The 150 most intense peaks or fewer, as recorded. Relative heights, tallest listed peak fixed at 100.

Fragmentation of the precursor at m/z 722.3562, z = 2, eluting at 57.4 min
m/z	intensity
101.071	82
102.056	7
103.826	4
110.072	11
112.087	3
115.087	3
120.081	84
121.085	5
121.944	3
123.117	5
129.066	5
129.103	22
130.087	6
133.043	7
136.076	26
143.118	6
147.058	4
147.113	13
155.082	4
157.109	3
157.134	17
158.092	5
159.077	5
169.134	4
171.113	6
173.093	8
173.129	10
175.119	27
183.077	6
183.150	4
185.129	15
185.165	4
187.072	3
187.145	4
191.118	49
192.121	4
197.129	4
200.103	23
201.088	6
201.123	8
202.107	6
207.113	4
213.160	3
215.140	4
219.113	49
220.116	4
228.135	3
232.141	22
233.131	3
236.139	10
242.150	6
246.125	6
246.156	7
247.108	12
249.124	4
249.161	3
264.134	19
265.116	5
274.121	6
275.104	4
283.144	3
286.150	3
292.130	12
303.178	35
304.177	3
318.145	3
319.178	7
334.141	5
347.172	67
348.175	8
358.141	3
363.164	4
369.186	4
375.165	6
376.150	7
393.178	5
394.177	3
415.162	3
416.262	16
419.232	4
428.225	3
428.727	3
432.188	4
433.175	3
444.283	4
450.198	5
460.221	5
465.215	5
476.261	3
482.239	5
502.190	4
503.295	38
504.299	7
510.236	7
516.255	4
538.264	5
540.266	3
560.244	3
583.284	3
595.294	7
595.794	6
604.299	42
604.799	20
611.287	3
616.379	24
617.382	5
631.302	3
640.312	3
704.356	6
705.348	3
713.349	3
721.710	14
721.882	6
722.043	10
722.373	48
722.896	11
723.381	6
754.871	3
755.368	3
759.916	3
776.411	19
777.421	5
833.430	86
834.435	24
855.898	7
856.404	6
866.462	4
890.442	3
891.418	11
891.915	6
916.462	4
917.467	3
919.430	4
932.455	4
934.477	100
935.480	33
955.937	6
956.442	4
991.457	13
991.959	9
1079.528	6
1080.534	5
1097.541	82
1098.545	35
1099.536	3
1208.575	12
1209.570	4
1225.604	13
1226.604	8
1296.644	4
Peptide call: FAQYTGC[+57.0215]LSIAGR 0.99
Modified residues: carbamidomethylation on C7 | Calculated mass: 1442.6976 Da | Precursor error: +0.1 ppm | Intensity explained: 72% | Cleavages seen: 12 of 12 | Protein match: Small ribosomal subunit protein uS2 (Esi_0110_0002, D7FHP2) | Residues: 92-104 | Organism: Ectocarpus siliculosus | Residues the ladder does not order: none
Labelled peaks: 101.071 [immonium Q], 112.087 [immonium R-NH3], 120.081 [immonium F], 121.085 [immonium F 13C], 129.066 [int AG], 133.043 [immonium C(cam)], 136.076 [immonium Y], 157.109 [y1-H2O], 157.134 [int IA-CO], 158.092 [y1-NH3], 159.077 [int TG], 173.129 [int LS-CO], 175.119 [y1], 185.129 [int IA], 191.118 [a2], 192.121 [a2 13C], 200.103 [int AQ], 201.123 [int LS], 219.113 [b2], 220.116 [b2 13C], 232.141 [y2], 242.150 [int IAG], 246.125 [int C[+57.0215]L-CO], 264.134 [int QY-CO], 274.121 [int C[+57.0215]L], 286.150 [y3-NH3], 292.130 [int QY], 303.178 [y3], 304.177 [y3 13C], 319.178 [a3], 347.172 [b3], 348.175 [b3 13C], 363.164 [int AQY], 375.165 [int QYT-H2O], 393.178 [int QYT], 416.262 [y4], 432.188 [int TGC[+57.0215]L], 450.198 [int QYTG], 482.239 [a4], 503.295 [y5], 504.299 [y5 13C], 510.236 [b4], 540.266 [y10-H2O^2], 583.284 [a5], 604.299 [y11-H2O^2], 604.799 [y11-H2O^2 13C], 611.287 [b5], 616.379 [y6], 617.382 [y6 13C], 640.312 [y12-NH3^2], 713.349 [parent-H2O^2], 776.411 [y7], 777.421 [y7 13C], 833.430 [y8], 834.435 [y8 13C], 916.462 [y9-H2O], 917.467 [y9-H2O 13C], 934.477 [y9], 935.480 [y9 13C], 1079.528 [y10-H2O], 1080.534 [y10-H2O 13C], 1097.541 [y10], 1098.545 [y10 13C], 1208.575 [y11-NH3], 1209.570 [y11-NH3 13C], 1225.604 [y11], 1226.604 [y11 13C], 1296.644 [y12]

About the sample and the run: Biological source: Ectocarpus siliculosus. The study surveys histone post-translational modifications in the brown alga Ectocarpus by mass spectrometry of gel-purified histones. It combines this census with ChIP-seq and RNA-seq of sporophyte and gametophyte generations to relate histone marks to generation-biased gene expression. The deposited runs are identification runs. Recorded for this sample: strain: Ec32; material: histones from isolated nuclei; extract: acid-extracted histones, SDS-PAGE gel band, protease digest. Proteins were proteolysed with trypsin. The spectra come from Q Exactive HF-X, and fragmentation was by HCD.